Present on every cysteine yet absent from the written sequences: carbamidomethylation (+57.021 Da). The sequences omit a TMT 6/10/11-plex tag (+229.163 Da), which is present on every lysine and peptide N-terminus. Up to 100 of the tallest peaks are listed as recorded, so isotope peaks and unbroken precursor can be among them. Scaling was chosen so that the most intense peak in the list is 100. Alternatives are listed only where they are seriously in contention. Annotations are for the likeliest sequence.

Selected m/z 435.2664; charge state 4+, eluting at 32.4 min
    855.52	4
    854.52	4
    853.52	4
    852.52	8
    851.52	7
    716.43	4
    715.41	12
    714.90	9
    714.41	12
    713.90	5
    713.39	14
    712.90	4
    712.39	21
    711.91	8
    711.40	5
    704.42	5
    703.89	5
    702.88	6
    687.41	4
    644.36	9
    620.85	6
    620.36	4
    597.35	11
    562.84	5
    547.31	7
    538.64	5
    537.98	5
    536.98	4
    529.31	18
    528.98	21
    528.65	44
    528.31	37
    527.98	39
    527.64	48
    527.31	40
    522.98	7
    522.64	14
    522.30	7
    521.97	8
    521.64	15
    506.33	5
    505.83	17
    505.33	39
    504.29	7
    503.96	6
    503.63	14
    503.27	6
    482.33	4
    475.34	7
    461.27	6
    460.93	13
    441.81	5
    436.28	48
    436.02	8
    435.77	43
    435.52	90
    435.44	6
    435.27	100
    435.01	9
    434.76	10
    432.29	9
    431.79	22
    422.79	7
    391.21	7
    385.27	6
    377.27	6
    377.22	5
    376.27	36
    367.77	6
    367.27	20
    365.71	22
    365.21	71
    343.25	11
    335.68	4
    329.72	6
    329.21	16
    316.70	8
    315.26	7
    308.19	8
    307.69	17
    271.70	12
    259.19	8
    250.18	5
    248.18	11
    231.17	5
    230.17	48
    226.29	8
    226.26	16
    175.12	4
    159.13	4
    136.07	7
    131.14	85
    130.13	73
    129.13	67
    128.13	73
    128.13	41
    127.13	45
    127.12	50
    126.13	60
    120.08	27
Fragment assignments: imm. F 120.08; reporter ion 126.13; reporter ion 127.12; reporter ion 127.13; reporter ion 128.13; reporter ion 128.13; reporter ion 129.13; reporter ion 130.13; reporter ion 131.14; tag ion 230.17; tag ion+i 231.17; b2^2 250.18; b3^2 307.69; b3^2+i 308.19; a1 315.26; b1 343.25; b4^2 365.21; b4^2+i 365.71; y2^2 367.27; y2^2+i 367.77; y1 376.27; y1+i 377.27; y3-18^2 422.79; y3^2 431.79; y3^2+i 432.29; prec^4 435.27; prec^4+i 435.52; prec^4+2i 435.77; prec^4+3i 436.02; b2-17 482.33; y4^2 505.33; y4^2+i 505.83; y4^2+2i 506.33; y5^2 562.84; b3-17 597.35; y6^2 620.36; y6^2+i 620.85; b4-18 711.40; b4-17 712.39; b4-17+i 713.39
Putative peptide: LRDDFEKK
Posterior probability: 0.99
Modified residues: only the fixed ones
Chemical formula: C70[13C]12H135N16[15N]3O21
Monoisotopic mass: 1737.0394 Da
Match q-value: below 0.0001
From protein: Thyroid hormone receptor-associated protein 3 (THRAP3, Q9Y2W1)
Species: Homo sapiens
Residues whose order the peaks leave open: none

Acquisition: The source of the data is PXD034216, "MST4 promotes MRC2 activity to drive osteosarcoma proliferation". The sample was taken from Homo sapiens. Sample details: strain: SaOS-2; material: osteosarcoma cells; tmt mix: MST4 overexpression and empty vector control, three replicates each. Peptides were produced with trypsin as the protease. For these measurements the instrument was Orbitrap Fusion and fragmentation was done by HCD.